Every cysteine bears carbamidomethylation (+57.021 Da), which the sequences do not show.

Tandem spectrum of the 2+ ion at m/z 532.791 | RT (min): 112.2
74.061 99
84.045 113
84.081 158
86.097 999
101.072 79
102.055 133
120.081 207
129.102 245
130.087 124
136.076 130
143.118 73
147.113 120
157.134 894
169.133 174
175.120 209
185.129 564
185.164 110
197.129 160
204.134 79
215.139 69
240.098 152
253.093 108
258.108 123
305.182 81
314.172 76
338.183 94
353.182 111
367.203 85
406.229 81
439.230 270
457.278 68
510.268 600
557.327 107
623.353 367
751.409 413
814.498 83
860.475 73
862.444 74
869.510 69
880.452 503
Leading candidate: ALEQLATYR
Certainty: 99%
PTMs: none
Molecular formula: C47H77N13O15
Monoisotopic mass: 1063.5662 Da
Intensity explained: 72%
Bond coverage: 7 of 8
Marked peaks: imm T (74.061) | imm E-H2O (84.045) | imm L/I (86.097) | imm Q (101.072) | imm E (102.055) | imm Y (136.076) | a(2) (157.134) | y(1) (175.120) | b(2) (185.129) | int EQ-H2O (240.098) | int EQ (258.108) | b(3) (314.172) | y(2) (338.183) | y(6)-H2O²⁺ (367.203) | y(3) (439.230) | y(4) (510.268) | y(5) (623.353) | y(6) (751.409) | y(7)-H2O (862.444) | y(7) (880.452)

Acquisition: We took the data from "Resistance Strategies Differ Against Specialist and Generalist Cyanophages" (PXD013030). The sample: organism: Synechococcus; treatment: cyanophage infection. The digest was prepared with trypsin. Spectra were acquired by HCD fragmentation; the instrument was Q Exactive.